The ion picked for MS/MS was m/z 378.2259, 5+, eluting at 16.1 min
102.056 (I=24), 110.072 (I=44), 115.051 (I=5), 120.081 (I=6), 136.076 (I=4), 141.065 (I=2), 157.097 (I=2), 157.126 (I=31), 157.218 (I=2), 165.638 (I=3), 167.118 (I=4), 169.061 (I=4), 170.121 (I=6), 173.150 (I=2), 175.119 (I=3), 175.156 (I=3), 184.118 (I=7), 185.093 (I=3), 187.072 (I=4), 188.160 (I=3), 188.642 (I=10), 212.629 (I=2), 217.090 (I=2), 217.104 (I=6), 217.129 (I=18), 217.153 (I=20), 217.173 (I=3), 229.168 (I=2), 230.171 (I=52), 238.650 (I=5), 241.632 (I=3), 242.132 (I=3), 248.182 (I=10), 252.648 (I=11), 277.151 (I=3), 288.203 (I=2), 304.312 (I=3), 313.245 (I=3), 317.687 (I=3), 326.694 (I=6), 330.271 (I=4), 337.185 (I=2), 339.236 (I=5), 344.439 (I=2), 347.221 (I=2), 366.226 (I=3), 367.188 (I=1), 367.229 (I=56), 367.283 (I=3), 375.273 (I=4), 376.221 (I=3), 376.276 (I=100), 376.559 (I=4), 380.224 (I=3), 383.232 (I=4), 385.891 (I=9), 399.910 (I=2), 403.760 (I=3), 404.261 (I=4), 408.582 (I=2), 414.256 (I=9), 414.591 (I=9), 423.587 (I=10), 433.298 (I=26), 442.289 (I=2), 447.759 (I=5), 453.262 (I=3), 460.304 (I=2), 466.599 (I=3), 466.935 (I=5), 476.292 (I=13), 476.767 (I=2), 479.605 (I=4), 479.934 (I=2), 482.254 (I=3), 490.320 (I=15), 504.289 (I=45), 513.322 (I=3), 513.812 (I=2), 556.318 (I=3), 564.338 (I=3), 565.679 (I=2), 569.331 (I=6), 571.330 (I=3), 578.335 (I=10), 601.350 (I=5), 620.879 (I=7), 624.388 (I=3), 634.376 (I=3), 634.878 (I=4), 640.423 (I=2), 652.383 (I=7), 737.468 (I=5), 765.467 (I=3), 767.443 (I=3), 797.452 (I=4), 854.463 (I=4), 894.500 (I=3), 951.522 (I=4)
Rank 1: (+229.16)-HHPSIRPTLEGGK(+229.16) (confidence 0.99)
Calculated monoisotopic mass: 1886.0892 Da
Mass error: +2.1 ppm
Intensity explained: 64%
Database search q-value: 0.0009
Source protein: Electron transfer flavoprotein-ubiquinone oxidoreductase, mitochondrial (Etfdh, Q6UPE1)
Protein's organism: Rattus norvegicus
Precursor neutral mass: 1886.093 Da
Residues whose order the peaks leave open: P3-T8
Marked peaks: 376.276 y(1); 188.642 y(1)++; 433.298 y(2); 217.153 y(2)++; 490.320 y(3); 367.229 b(1); 184.118 b(1)++; 504.289 b(2); 252.648 b(2)++; 578.335 b(8)++; 385.891 b(8)+++; 634.878 b(9)++; 423.587 b(9)+++; 466.599 b(10)+++; 601.350 y(4)-H2O; 569.331 b(8)-H2O++; 339.236 a(1); 476.292 a(2); 115.051 internal GG; 157.097 internal PS-CO; 169.061 internal EG-H2O; 185.093 internal PS; 187.072 internal EG; 652.383 internal PSIRPT; 102.056 imm(E); 110.072 imm(H); 230.171 intact tag; 466.935 b(10)+++ iso1

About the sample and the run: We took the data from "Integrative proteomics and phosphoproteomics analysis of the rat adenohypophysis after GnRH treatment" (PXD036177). This sample is of Rattus norvegicus origin. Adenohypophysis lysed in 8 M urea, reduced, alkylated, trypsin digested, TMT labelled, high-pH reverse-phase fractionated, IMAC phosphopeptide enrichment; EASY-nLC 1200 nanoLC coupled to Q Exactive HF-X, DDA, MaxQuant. Conditions of this sample: material: adenohypophysis; multiplexed conditions: negative control and GnRH (gonadorelin) treated. Peptides were produced with trypsin as the protease. The method of fragmentation was HCD.